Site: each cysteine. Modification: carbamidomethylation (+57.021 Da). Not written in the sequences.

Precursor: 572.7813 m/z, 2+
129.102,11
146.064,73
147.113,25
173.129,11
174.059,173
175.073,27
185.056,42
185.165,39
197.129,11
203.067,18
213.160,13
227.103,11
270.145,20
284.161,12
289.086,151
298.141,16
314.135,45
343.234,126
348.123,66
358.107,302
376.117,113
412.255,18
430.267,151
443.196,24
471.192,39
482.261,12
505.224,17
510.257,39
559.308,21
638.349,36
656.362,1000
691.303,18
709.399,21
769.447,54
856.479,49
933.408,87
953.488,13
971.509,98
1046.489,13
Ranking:
#1 [Acetyl]-MDSIPESPVK [very strong, 99%]
Modifications: acetylation on the N-terminus
Calculated monoisotopic mass: 1143.5482 Da
Mass error: -0.1 ppm
Intensity explained: 90%
Source protein: GTP-binding protein 1 (LOC113504522, A0A7E5WPH0)
Position in protein: 1-10
Neutral mass: 1143.548 Da
Order not shown by the fragments: P8-V9
Identified fragments: 147.113 [y1], 343.234 [y3], 430.267 [y4], 559.308 [y5], 656.362 [y6], 769.447 [y7], 856.479 [y8], 971.509 [y9], 174.059 [b1], 289.086 [b2], 376.117 [b3], 129.102 [y1-18], 412.255 [y4-18], 638.349 [y6-18], 953.488 [y9-18], 358.107 [b3-18], 471.192 [b4-18], 146.064 [a1], 348.123 [a3], 175.073 [internal DS-28], 185.056 [internal DS-18], 197.129 [internal PV], 203.067 [internal DS], 227.103 [internal PE], 284.161 [internal SPV], 314.135 [internal PES], 510.257 [internal PESPV]

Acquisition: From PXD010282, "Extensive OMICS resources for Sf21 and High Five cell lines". The study covers Spodoptera frugiperda and Trichoplusia ni. Experimental condition: strain: High Five; material: cells; extract: tryptic peptides, high pH reversed-phase prefractionated; method: MaxQuant Andromeda peak list, HCD FTMS. The proteins underwent trypsin digestion. Fragments with a clear isotope pattern were recalculated as singly charged ions.